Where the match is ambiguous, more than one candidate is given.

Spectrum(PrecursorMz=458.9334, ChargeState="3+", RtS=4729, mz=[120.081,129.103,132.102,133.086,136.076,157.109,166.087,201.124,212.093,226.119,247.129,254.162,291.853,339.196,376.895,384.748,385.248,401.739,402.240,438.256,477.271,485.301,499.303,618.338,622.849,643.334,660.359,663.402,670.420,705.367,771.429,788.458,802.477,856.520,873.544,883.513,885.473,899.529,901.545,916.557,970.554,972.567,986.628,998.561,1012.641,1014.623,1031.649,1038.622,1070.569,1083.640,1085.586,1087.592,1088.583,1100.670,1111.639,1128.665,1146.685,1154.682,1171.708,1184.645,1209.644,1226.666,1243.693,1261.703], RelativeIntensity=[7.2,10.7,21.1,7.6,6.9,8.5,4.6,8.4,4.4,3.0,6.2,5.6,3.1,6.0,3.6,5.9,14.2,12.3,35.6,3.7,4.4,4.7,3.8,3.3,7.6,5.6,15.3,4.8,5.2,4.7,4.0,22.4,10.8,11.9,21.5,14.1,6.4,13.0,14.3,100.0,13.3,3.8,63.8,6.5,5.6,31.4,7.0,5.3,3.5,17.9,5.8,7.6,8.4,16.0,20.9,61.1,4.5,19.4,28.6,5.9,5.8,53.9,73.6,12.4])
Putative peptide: RPSYRKILNDL, confident
Modifications: none | Molecular formula: C61H103N19O17 | Calculated mass: 1373.7779 Da | Mass error: +0.3 ppm | Bonds covered: 7 of 10 | From protein: Cyclic AMP-responsive element-binding protein 1 (CREB1, P16220) | Species: Homo sapiens | Residues the ladder does not order: R1-P2, S3-R5
Identified fragments:
132.102 y1
247.129 y2
254.162 b2
660.359 b5
788.458 b6
901.545 b7
1014.623 b8
1128.665 b9
1243.693 b10
643.334 b5-NH3
771.429 b6-NH3
499.303 b8-NH3^2+
1111.639 b9-NH3
1226.666 b10-NH3
873.544 a7
986.628 a8
1100.670 a9
136.076 imm Y

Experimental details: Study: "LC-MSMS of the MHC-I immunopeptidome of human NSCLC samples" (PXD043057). The sample analysed here came from Homo sapiens. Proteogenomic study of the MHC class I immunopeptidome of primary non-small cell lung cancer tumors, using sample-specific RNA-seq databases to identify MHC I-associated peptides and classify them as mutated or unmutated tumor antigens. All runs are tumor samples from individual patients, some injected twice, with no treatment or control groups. The sample: material: lung tumor tissue; clinical group: non-small cell lung carcinoma; extract: MHC class I immunoprecipitation (W6/32), eluted peptides. Measurement was carried out with no protease digestion. The mass spectrometer used for acquisition was orbitrap.